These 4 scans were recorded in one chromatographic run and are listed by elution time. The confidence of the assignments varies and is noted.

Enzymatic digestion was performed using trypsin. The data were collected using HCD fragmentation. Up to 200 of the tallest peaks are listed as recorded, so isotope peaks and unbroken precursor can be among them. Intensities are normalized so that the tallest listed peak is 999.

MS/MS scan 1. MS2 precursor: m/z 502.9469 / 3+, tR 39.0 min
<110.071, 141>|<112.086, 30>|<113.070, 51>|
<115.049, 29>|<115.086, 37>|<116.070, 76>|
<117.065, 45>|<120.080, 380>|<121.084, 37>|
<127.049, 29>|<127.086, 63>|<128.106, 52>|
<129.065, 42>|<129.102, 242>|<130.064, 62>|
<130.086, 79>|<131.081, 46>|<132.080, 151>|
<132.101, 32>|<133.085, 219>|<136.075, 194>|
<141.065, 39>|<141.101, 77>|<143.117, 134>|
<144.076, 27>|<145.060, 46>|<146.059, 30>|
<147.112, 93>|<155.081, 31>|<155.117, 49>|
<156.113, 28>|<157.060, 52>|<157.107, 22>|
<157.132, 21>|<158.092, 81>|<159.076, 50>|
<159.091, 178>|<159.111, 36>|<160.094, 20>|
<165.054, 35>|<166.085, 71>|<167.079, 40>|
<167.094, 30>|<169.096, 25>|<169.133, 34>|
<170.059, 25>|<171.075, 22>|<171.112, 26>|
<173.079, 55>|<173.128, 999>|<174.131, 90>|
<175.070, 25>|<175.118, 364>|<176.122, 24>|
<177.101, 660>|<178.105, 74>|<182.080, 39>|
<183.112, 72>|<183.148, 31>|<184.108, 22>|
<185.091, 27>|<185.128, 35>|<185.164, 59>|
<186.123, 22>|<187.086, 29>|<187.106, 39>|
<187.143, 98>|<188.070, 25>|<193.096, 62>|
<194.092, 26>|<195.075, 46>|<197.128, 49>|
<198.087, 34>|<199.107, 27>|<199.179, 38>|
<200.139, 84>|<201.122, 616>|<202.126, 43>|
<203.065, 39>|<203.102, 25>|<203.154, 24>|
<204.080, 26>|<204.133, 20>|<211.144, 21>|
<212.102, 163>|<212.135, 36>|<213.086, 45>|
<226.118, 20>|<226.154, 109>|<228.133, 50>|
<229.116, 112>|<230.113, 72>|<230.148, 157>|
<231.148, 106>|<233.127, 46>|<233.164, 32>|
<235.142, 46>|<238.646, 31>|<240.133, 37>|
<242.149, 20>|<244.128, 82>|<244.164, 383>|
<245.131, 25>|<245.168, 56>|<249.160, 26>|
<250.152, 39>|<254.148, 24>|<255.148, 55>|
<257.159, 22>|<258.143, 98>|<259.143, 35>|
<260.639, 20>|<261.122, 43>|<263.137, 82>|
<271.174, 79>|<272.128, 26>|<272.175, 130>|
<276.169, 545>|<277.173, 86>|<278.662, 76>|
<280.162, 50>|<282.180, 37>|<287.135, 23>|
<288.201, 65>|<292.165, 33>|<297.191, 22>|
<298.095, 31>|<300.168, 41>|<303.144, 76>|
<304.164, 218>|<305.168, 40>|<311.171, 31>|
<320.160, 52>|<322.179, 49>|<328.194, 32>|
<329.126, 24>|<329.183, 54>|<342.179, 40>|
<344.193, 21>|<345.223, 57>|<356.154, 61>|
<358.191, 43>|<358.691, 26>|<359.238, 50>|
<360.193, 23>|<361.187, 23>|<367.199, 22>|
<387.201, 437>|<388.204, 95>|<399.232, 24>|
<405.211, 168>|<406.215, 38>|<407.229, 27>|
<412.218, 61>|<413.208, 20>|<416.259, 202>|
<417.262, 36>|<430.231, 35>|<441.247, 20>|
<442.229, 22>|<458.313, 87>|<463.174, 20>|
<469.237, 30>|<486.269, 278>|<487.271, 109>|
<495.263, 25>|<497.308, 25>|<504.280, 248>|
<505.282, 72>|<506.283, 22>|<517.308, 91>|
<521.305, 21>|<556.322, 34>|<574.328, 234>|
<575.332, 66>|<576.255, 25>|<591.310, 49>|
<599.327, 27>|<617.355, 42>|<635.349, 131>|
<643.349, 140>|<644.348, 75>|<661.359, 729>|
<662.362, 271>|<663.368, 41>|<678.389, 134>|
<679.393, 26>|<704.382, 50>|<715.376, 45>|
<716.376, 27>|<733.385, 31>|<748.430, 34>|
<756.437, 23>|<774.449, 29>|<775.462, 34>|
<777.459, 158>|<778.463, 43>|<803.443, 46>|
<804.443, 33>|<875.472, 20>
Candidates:
1) [Carbamidomethyl]-FVTVQTISGTGALR	75%
Annotation:
- 661.36: y7
- 177.10: a1
- 276.17: a2
- 387.20: b3-H2O
- 120.08: imm F
- 175.12: y1
- 486.27: b4-H2O
- 662.36: y7 13C
- 574.33: y6
- 304.16: b2
- 416.26: y4
- 405.21: b3
- 212.10: internal TGA-H2O
- 643.35: y7-H2O
- 487.27: b4-H2O 13C
- 258.14: internal ISG
- 388.20: b3-H2O 13C
- 517.31: y5
- 277.17: a2 13C
- 158.09: y1-NH3
- 271.17: y2-NH3
- 278.66: y6-H2O 2+
- 644.35: y7-H2O 13C
- 178.11: a1 13C
- 230.11: internal TGA
- 575.33: y6 13C
- 288.20: y2
- 329.18: internal TVQ
- 359.24: y3
- 322.18: y7-H2O 2+
- 715.38: b6-H2O
- 663.37: y7 13C2
- 305.17: b2 13C
- 250.15: y5-H2O 2+
- 406.22: b3 13C
- 121.08: imm F 13C
- 240.13: internal ISG-H2O
- 417.26: y4 13C
- 556.32: y6-H2O
- 311.17: internal TVQ-H2O
- 733.39: b6
- 112.09: imm R-NH3
- 774.45: y8
- 716.38: b6-H2O 13C
- 176.12: y1 13C
- 399.23: y4-NH3
- 287.14: internal GTGA
- 756.44: y8-H2O
- 157.11: y1-H2O
- 242.15: internal GAL

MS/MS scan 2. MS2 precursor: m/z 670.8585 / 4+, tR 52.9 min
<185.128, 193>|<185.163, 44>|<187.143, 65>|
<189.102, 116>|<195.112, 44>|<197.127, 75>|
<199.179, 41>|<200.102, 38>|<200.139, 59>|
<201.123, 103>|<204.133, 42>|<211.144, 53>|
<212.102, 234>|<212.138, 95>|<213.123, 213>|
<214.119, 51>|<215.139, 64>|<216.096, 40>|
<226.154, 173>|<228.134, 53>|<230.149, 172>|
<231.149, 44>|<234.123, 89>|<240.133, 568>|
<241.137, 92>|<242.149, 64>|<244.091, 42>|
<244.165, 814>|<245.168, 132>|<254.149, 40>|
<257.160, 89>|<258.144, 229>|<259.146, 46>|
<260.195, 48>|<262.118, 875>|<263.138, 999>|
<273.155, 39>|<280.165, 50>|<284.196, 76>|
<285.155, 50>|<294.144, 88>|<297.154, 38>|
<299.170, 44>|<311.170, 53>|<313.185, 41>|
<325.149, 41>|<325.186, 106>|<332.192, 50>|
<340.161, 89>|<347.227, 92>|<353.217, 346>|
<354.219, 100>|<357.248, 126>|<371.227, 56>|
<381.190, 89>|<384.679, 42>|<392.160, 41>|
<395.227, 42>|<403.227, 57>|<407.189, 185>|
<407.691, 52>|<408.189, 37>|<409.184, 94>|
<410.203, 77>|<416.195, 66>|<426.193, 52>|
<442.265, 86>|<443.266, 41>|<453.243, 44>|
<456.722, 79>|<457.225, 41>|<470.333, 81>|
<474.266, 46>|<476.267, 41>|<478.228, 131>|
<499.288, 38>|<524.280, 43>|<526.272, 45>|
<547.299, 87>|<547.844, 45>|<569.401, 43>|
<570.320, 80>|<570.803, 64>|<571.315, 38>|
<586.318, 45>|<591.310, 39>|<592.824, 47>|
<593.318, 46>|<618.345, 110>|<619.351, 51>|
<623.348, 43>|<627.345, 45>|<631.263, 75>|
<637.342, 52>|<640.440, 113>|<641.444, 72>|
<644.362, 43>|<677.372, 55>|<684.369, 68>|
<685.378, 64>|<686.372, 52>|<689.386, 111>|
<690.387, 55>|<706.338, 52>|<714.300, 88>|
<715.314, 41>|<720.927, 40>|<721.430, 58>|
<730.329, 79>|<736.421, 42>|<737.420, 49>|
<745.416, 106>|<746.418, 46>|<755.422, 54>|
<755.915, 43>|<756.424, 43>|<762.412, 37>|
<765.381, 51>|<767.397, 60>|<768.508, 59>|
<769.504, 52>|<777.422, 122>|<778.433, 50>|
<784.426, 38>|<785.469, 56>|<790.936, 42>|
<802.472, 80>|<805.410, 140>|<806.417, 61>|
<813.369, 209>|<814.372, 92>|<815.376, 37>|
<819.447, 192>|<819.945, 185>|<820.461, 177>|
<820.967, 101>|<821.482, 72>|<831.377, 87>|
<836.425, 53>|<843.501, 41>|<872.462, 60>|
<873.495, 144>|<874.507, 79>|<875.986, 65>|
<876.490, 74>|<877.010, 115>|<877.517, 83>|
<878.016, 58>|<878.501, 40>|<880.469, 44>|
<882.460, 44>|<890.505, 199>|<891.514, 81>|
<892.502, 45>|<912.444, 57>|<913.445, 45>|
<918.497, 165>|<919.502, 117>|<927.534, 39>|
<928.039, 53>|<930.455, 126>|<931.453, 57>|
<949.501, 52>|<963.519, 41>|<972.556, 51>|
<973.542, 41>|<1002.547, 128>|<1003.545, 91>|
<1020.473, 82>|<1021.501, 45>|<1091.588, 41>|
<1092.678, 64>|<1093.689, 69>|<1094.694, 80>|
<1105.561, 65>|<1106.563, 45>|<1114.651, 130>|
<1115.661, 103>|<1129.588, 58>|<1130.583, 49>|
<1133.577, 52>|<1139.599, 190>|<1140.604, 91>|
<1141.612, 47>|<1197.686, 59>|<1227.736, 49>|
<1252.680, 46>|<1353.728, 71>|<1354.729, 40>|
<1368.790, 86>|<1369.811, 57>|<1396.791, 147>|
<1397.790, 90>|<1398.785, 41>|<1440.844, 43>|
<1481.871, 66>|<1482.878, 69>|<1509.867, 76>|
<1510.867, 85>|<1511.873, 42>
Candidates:
1) [Carbamidomethyl]-SKDDQVTVIGAGVTLHEALAAAESLK	50%
2) SKD[Carbamidomethyl]DQVTVIGAGVTLHEALAAAESLK	5%
3) SKDD[Carbamidomethyl]QVTVIGAGVTLHEALAAAESLK	5%
Localization is not certain.
Annotation (best match):
- 813.37: b7-H2O
- 819.45: y17 2+
- 1139.60: y11
- 407.19: b7-H2O 2+
- 819.95: y17 2+ 13C
- 873.50: y9
- 1002.55: y10
- 930.46: b8
- 689.39: y7
- 618.35: y6
- 814.37: b7-H2O 13C
- 347.23: y3
- 1003.55: y10 13C
- 1140.60: y11 13C
- 831.38: b7
- 547.30: y5
- 802.47: y8
- 730.33: b6
- 456.72: b8-H2O 2+
- 631.26: b5
- 876.49: y18 2+ 13C
- 1353.73: y13
- 416.20: b7 2+
- 875.99: y18 2+
- 931.45: b8 13C
- 912.44: b8-H2O
- 677.37: y13 2+
- 690.39: y7 13C
- 755.42: y15 2+
- 407.69: b7-H2O 2+ 13C
- 619.35: y6 13C
- 260.20: y2
- 1141.61: y11 13C2
- 1252.68: y12
- 913.45: b8-H2O 13C
- 790.94: y16 2+
- 476.27: y4
- 457.23: b8-H2O 2+ 13C
- 1354.73: y13 13C
- 273.16: b2
- 815.38: b7-H2O 13C2
- 762.41: b15-H2O 2+

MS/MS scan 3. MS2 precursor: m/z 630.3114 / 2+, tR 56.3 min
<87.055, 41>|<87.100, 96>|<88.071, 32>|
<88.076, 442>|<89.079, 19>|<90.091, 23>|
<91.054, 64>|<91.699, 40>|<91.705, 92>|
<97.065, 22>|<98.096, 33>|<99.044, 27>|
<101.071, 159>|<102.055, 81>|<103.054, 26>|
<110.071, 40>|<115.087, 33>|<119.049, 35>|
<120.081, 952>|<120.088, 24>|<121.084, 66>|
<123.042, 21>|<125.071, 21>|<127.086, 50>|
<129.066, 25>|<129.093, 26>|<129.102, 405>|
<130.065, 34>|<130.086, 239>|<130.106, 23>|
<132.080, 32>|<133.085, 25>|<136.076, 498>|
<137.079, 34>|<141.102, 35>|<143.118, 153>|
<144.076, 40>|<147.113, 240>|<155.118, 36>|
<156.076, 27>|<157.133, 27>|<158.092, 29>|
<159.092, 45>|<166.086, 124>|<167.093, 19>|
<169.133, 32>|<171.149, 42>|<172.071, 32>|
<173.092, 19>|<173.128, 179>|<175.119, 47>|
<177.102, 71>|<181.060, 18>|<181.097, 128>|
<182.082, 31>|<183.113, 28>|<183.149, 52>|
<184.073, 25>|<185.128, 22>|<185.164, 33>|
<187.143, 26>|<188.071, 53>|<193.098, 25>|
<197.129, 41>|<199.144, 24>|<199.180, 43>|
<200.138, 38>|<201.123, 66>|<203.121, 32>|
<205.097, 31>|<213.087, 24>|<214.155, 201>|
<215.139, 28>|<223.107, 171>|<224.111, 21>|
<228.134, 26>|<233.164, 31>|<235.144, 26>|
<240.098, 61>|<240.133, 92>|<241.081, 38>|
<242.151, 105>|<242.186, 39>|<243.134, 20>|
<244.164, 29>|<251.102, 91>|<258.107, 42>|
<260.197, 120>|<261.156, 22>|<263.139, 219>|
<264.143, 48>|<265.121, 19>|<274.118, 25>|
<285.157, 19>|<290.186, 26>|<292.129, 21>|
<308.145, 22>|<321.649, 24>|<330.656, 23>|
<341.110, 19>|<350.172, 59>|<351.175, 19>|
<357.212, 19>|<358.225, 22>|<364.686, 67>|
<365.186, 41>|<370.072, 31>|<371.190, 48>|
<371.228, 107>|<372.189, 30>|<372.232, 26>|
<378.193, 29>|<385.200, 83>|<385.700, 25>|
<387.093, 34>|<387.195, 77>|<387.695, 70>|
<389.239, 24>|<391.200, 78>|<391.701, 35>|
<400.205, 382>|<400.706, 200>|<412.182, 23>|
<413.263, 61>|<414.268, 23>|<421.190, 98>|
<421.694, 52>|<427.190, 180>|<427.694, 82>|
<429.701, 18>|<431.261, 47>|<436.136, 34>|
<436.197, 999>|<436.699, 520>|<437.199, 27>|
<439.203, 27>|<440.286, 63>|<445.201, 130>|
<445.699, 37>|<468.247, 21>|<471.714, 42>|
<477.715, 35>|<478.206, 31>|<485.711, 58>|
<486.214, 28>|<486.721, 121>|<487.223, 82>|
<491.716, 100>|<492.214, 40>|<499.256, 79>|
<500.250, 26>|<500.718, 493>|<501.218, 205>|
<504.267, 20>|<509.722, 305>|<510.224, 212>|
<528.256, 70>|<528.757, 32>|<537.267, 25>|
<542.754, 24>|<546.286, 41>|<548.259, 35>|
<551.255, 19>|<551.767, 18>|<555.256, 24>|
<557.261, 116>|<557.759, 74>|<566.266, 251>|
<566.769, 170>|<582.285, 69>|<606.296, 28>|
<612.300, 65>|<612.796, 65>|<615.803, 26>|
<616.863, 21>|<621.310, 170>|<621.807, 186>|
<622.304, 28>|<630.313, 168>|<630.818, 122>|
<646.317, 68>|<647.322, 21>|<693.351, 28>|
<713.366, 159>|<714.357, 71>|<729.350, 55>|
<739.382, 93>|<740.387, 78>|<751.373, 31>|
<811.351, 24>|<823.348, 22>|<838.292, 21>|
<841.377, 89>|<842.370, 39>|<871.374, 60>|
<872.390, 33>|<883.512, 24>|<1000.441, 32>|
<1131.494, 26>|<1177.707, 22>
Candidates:
1) [Carbamidomethyl]-QLEEAENELK	15%
2) QLEE[Carbamidomethyl]AENELK	15%
Localization is not certain.
Annotation (best match):
- 129.10: y1-H2O
- 147.11: y1
- 130.09: y1-NH3
- 621.81: precursor-NH3 2+
- 621.31: precursor-H2O 2+
- 630.31: precursor 2+
- 101.07: imm Q
- 630.82: precursor 2+ 13C
- 260.20: y2
- 557.26: b4
- 371.23: y3-H2O
- 102.06: imm E
- 871.37: b7
- 87.06: imm N
- 242.19: y2-H2O
- 1000.44: b8
- 158.09: a1
- 622.30: precursor-NH3 2+ 13C
- 372.23: y3-H2O 13C
- 389.24: y3
- 130.11: y1-H2O 13C

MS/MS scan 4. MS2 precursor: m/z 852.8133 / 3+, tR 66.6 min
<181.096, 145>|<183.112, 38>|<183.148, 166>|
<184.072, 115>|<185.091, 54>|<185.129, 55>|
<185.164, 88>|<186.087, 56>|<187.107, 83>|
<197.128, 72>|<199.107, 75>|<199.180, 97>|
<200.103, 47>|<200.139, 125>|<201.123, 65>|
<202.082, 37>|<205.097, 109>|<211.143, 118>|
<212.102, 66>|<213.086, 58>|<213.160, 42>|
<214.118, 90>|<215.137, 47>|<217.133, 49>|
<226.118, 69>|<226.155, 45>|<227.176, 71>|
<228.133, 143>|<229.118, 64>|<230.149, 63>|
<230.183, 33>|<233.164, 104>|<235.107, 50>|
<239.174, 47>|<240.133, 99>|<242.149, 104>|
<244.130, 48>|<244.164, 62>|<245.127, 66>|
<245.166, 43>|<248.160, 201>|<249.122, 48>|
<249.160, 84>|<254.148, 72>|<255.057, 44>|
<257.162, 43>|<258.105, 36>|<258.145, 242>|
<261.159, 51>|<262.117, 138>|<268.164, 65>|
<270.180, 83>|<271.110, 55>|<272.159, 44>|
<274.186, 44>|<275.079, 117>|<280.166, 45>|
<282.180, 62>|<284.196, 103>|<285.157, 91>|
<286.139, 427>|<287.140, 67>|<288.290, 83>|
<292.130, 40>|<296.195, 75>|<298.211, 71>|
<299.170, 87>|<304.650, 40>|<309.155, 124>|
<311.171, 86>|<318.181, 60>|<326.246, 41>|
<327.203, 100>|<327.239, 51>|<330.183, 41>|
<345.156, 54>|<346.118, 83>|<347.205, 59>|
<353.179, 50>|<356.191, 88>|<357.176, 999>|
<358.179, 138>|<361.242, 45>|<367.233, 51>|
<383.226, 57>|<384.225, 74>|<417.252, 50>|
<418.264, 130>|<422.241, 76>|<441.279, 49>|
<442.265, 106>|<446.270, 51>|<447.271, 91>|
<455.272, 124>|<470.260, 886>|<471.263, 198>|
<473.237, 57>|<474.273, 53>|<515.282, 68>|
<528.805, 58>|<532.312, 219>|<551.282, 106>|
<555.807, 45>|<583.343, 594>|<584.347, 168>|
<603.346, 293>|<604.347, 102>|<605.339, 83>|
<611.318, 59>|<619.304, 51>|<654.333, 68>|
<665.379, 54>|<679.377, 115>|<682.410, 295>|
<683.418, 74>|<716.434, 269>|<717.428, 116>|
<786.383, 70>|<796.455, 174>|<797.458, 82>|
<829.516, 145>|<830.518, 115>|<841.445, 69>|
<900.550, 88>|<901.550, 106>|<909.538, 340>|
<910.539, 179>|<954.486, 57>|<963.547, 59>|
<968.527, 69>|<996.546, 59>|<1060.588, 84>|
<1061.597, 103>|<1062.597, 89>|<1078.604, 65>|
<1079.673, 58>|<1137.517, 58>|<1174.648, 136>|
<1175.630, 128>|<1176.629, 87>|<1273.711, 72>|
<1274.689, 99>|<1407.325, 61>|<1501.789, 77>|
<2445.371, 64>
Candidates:
1) [Carbamidomethyl]-VEAILVNIFGGIVNC[Carbamidomethyl]AIIANGITK	75%
Annotation:
- 357.18: b3
- 470.26: b4
- 583.34: b5
- 286.14: b2
- 909.54: b8
- 682.41: b6
- 603.35: y6
- 716.43: y7
- 258.15: a2
- 532.31: y5
- 248.16: y2
- 471.26: b4 13C
- 910.54: b8 13C
- 796.46: b7
- 584.35: b5 13C
- 829.52: y8
- 228.13: internal NI
- 358.18: b3 13C
- 262.12: internal FGG
- 418.26: y4
- 200.14: internal NI-CO
- 275.08: internal NC[Carbamidomethyl]
- 830.52: y8 13C
- 205.10: internal FG
- 442.27: y9-NH3 2+
- 233.16: internal IF-CO
- 1061.60: y10 13C
- 604.35: y6 13C
- 327.20: internal LVN
- 199.18: internal IL-CO
- 285.16: internal NGI
- 214.12: internal VN
- 1062.60: y10 13C2
- 900.55: y9
- 185.16: internal LV-CO
- 356.19: internal IANG
- 299.17: internal IAN
- 1060.59: y10
- 249.16: y2 13C
- 270.18: internal GIV
- 346.12: internal NC[Carbamidomethyl]A
- 797.46: b7 13C
- 384.23: internal GIVN
- 683.42: b6 13C
- 197.13: internal IT-H2O
- 254.15: internal GIT-H2O
- 298.21: internal AIL
- 227.18: internal IL
- 515.28: y5-NH3
- 287.14: b2 13C
- 201.12: y4-NH3 2+
- 230.15: y2-H2O
- 318.18: internal IFG
- 186.09: internal AN
- 185.13: internal AI
- 345.16: internal C[Carbamidomethyl]AI
- 474.27: internal VNIF
- 261.16: internal IF
- 215.14: internal IT
- 361.24: y3
- 272.16: internal GIT
- 213.16: internal LV
- 326.25: internal ILV